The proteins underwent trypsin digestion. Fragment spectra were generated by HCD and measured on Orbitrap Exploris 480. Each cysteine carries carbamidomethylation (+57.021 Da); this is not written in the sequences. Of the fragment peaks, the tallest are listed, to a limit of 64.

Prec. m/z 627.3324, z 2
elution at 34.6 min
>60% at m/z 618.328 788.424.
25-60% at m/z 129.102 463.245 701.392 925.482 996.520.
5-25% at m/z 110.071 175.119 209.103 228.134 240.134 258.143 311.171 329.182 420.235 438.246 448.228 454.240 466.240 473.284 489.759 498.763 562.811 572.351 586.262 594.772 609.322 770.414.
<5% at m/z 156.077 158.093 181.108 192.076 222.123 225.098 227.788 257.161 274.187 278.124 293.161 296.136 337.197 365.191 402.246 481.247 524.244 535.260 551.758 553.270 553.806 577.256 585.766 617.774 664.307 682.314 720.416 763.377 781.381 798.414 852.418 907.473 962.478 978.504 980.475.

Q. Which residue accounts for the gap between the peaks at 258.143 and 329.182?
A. The peaks are 71.039 apart, matching alanine (A) with residue mass 71.037.

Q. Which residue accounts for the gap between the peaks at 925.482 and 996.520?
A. The gap equals 71.038 and corresponds to alanine (A), which has a residue mass of 71.037.

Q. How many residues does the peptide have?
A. Number of residues: 11.

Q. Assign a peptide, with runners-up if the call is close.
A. EKAHSEVAQVR
Assignment confidence: very strong

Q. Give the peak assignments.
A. 110.071 = immonium H | 158.093 = y1-NH3 | 175.119 = y1 | 181.108 = internal AH-CO | 209.103 = internal AH | 225.098 = internal HS | 228.134 = internal QV | 240.134 = b2-H2O | 257.161 = y2-NH3 | 258.143 = b2 | 274.187 = y2 | 278.124 = internal AHS-H2O | 296.136 = internal AHS | 311.171 = b3-H2O | 329.182 = b3 | 337.197 = internal KAH | 402.246 = y3 | 438.246 = a4 | 448.228 = b4-H2O | 454.240 = y8-H2O++ | 463.245 = y8++ | 466.240 = b4 | 473.284 = y4 | 489.759 = y9-H2O++ | 498.763 = y9++ | 535.260 = b5-H2O | 553.270 = b5 | 553.806 = y10-H2O++ | 562.811 = y10++ | 572.351 = y5 | 618.328 = prec-H2O++ | 664.307 = b6-H2O | 682.314 = b6 | 701.392 = y6 | 763.377 = b7-H2O | 770.414 = y7-H2O | 781.381 = b7 | 788.424 = y7 | 852.418 = b8 | 907.473 = y8-H2O | 925.482 = y8 | 978.504 = y9-H2O | 980.475 = b9 | 996.520 = y9

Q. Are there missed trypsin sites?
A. n = 1; after K2.

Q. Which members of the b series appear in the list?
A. b2, b3, b4, b5, b6, b7, b8 and b9.